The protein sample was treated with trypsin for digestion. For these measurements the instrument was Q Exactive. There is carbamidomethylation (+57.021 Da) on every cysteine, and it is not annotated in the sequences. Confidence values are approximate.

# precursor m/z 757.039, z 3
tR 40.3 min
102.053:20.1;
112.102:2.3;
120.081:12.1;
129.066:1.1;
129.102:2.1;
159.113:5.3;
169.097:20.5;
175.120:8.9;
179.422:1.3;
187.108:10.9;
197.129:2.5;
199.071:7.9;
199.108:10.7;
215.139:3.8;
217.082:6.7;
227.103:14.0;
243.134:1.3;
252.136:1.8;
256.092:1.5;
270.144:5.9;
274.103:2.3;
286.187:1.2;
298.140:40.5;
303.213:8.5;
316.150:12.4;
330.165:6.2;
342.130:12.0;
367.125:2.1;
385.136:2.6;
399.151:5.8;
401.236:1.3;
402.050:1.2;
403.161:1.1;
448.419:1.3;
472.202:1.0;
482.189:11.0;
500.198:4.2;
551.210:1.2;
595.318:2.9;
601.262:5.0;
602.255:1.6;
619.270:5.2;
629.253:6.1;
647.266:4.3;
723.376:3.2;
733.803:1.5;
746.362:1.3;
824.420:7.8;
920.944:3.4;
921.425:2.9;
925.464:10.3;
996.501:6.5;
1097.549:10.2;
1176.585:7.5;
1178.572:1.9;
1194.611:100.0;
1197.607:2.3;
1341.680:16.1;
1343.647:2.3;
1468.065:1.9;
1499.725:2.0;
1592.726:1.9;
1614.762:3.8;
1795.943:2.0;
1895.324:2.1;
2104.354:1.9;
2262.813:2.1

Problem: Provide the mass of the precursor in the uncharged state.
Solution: (m/z − 1.00728) × 3 = 2268.095 Da.

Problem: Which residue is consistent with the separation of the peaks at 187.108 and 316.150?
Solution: The residue mass of glutamate (E) is 129.043, which matches the gap of 129.042.

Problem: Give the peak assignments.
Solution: 175.120 -> y1+, 303.213 -> y2+, 595.318 -> y4+, 723.376 -> y5+, 824.420 -> y6+, 925.464 -> y7+, 996.501 -> y8+, 1097.549 -> y9+, 1194.611 -> y10+, 1341.680 -> y11+, 1499.725 -> y13+, 1614.762 -> y14+, 920.944 -> y16++, 187.108 -> b2+, 316.150 -> b3+, 286.187 -> y2-NH3+, 1176.585 -> y10-H2O+, 169.097 -> b2-H2O+, 298.140 -> b3-H2O+, 159.113 -> a2+, 199.071 -> int SE-H2O, 199.108 -> int PT, 215.139 -> int EL-CO, 217.082 -> int SE, 227.103 -> int PE, 243.134 -> int EL, 252.136 -> int PTA-H2O, 256.092 -> int DGT-H2O, 270.144 -> int PTA, 274.103 -> int DGT, 330.165 -> int SEL, 342.130 -> int PED, 399.151 -> int PEDG, 500.198 -> int PEDGT, 647.266 -> int PEDGTF, 120.081 -> imm. F

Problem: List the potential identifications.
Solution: VSELPEDGTFPTATTQYEKR
Conf.: 99%
Could also be: none in contention

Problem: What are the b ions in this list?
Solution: b2 and b3.